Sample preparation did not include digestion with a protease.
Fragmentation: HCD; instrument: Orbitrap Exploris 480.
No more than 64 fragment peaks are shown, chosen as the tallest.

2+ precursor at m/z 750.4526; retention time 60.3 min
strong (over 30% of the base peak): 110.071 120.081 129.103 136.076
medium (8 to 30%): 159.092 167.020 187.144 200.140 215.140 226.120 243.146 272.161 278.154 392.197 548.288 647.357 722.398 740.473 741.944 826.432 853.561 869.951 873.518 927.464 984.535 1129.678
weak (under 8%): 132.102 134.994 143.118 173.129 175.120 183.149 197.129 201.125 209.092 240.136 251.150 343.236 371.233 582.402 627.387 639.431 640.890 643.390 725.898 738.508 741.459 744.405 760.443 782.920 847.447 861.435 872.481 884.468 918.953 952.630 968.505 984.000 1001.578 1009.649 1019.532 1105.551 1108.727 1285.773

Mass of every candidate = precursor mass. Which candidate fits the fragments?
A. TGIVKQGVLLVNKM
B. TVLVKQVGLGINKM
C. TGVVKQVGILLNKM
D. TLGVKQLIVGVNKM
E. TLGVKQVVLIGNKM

TLGVKQLIVGVNKM, listed as D. A count of matched b and y ions gives 10 for A, 4 for B, 3 for C, 19 for D and 12 for E.

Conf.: secure, 99%
Fragment assignments: 278.154 is y2, 392.197 is y3, 548.288 is y5, 647.357 is y6, 760.443 is y7, 873.518 is y8, 1001.578 is y9, 1129.678 is y10, 1285.773 is y12, 643.390 is y12²⁺, 215.140 is b2, 272.161 is b3, 371.233 is b4, 627.387 is b6, 740.473 is b7, 853.561 is b8, 952.630 is b9, 1009.649 is b10, 1108.727 is b11, 197.129 is b2-H2O, 187.144 is a2, 343.236 is a4, 741.459 is p-H2O²⁺, 741.944 is p-NH3²⁺